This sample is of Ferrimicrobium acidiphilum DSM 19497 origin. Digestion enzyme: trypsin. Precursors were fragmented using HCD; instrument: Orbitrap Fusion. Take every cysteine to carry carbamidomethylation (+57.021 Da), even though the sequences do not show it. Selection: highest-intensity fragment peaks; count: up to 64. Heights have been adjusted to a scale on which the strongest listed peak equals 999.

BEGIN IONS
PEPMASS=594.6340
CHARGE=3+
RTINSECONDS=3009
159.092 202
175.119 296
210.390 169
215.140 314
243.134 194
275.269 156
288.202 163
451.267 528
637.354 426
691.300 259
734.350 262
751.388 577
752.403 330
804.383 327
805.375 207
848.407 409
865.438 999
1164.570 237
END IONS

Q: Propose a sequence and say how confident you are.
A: IEDFLDALNNWYIR, probability 99%

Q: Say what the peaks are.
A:
immonium W: 159.092
y1: 175.119
a2: 215.140
b2: 243.134
y2: 288.202
y3: 451.267
y4: 637.354
y5: 751.388
b7: 804.383
y6-NH3: 848.407
y6: 865.438
y9: 1164.570

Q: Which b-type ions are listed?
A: b2 and b7.

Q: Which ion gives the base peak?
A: Identity of m/z 865.438: y6 - the last 6 residues (NNWYIR), charge 1+.